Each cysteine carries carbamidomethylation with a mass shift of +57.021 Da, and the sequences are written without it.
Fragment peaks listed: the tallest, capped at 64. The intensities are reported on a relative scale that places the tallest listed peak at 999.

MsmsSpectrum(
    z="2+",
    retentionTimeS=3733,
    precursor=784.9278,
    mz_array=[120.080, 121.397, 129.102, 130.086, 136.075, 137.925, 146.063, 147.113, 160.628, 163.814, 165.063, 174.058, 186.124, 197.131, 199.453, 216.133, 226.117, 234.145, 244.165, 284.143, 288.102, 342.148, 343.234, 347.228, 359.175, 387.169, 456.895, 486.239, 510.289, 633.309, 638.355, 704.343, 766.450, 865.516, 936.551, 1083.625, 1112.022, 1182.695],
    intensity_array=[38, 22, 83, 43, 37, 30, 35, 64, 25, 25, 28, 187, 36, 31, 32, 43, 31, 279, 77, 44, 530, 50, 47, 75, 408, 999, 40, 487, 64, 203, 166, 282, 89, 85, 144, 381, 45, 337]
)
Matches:
1. [Acetyl]-MNVVFAVKQYISK (very strong)
Mods: acetylation on the N-terminus | Theoretical neutral mass: 1567.8432 Da | Precursor error: -1.4 ppm | Share of listed intensity explained: 90% | Cleavages seen: 12 of 12 | From protein: Vacuolar protein sorting-associated protein 45 (VPS45, Q9NRW7) | Measured neutral mass: 1567.841 Da | Order not shown by the fragments: none
Peak labels: 120.080 [F immonium], 129.102 [y1-H2O], 130.086 [y1-NH3], 136.075 [Y immonium], 146.063 [a1], 147.113 [y1], 174.058 [b1], 216.133 [y2-H2O], 234.145 [y2], 288.102 [b2], 347.228 [y3], 359.175 [a3], 387.169 [b3], 486.239 [b4], 510.289 [y4], 633.309 [b5], 638.355 [y5], 704.343 [b6], 766.450 [y6], 865.516 [y7], 936.551 [y8], 1083.625 [y9], 1182.695 [y10]

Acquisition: The sample material stems from Homo sapiens. The protease here was trypsin. The fragments were produced by HCD.